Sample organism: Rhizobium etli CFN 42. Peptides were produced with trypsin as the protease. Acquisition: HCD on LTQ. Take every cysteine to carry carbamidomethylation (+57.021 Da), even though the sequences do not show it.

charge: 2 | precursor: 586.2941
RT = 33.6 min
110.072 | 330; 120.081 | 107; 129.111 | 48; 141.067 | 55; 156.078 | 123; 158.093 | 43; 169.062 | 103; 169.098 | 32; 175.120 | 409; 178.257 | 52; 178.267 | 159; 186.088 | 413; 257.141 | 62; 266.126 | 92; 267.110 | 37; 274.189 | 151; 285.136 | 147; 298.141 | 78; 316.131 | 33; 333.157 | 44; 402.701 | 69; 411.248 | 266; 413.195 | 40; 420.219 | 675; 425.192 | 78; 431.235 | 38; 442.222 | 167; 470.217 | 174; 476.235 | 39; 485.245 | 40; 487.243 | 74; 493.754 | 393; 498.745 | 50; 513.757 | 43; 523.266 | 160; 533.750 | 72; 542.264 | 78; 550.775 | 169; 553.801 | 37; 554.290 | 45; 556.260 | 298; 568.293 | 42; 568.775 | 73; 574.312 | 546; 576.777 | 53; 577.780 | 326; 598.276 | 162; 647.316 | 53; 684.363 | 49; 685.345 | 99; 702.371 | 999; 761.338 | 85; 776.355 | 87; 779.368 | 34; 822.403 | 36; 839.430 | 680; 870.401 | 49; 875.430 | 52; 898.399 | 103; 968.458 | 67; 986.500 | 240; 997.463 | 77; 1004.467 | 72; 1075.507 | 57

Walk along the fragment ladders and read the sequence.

For the precursor at m/z 586.2941 in charge state 2+, the neutral mass is 1170.574 Da.

Starting from water plus a proton (19.018), the y series reads from the C-terminus:
y1 175.120: +156.102 = R
y2 274.189: +99.069 = V
y3 411.248: +137.059 = H
y4 574.312: +163.064 = Y
y5 702.371: +128.059 = Q
y6 839.430: +137.059 = H
y7 986.500: +147.070 = F
Gap from the last y ion to MH+: 185.08 = a gap (could be A + N, or G + Q, in either order)

b ions: N-terminus first, starting mass one proton (1.007):
b2 186.088: +185.081 = a gap (could be A + N, or G + Q, in either order)
b3 333.157: +147.069 = F
b4 470.217: +137.060 = H
b5 598.276: +128.059 = Q
b6 761.338: +163.062 = Y
b7 898.399: +137.061 = H
b8 997.463: +99.064 = V
Gap from the last b ion to MH+ - H2O: 156.11 = R

Putting the steps together: <185.081>FHQYHVR. This is not a full sequence.

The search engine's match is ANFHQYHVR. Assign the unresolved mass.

- AN: calculated 185.080, observed 185.081
Total: 1170.568 Da calculated, 1170.574 Da from the precursor.

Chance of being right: 0.99
Peak annotations:
| m/z | ion |
|---|---|
| 110.072 | imm. H |
| 120.081 | imm. F |
| 158.093 | a2 |
| 169.062 | b2-NH3 |
| 175.120 | y1 |
| 186.088 | b2 |
| 257.141 | int FH-CO |
| 266.126 | int HQ |
| 274.189 | y2 |
| 285.136 | int FH |
| 316.131 | b3-NH3 |
| 333.157 | b3 |
| 411.248 | y3 |
| 413.195 | int FHQ |
| 420.219 | y6²⁺ |
| 442.222 | a4 |
| 470.217 | b4 |
| 485.245 | y7-NH3²⁺ |
| 493.754 | y7²⁺ |
| 542.264 | y8-NH3²⁺ |
| 550.775 | y8²⁺ |
| 574.312 | y4 |
| 577.780 | precursor-NH3²⁺ |
| 598.276 | b5 |
| 685.345 | y5-NH3 |
| 702.371 | y5 |
| 761.338 | b6 |
| 822.403 | y6-NH3 |
| 839.430 | y6 |
| 870.401 | a7 |
| 898.399 | b7 |
| 986.500 | y7 |
| 997.463 | b8 |